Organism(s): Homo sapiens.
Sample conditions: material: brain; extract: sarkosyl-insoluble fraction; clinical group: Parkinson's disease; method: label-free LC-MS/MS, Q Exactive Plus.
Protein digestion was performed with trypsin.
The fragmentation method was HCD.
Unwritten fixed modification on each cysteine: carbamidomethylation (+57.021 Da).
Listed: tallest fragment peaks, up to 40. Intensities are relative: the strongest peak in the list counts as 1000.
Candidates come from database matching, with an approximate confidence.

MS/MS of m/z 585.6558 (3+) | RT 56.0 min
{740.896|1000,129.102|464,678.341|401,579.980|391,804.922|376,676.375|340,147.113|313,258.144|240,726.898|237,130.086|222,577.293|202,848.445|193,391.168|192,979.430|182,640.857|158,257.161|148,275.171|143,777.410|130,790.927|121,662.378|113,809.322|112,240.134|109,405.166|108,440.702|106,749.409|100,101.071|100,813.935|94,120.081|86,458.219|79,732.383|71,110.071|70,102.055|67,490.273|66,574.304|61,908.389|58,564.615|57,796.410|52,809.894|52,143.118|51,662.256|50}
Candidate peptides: {"NRQLQERLELAEQK": 0.90}
PTMs: none | Formula: C73H127N25O25 | Calculated mass: 1753.9435 Da | Intensity explained: 57% | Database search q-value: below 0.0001
Peak assignments:
101.071  Imm-Q
102.055  Imm-E
129.102  y1-H2O
130.086  y1-NH3
147.113  y1
257.161  y2-H2O
258.144  y2-NH3
275.171  y2
579.980  p-NH3^3+
640.857  b10^2+
676.375  b11^2+
732.383  b12-NH3^2+
740.896  b12^2+
796.410  b13-NH3^2+
804.922  b13^2+
Probable co-eluting peptide: M[+15.9949]DENRFVAVTSSNAAK (3+, m/z 585.95): y6 577.293, b5 662.256, y7 678.341, y8 777.410, b6 809.322, y9 848.445, b7 908.389, b8 979.430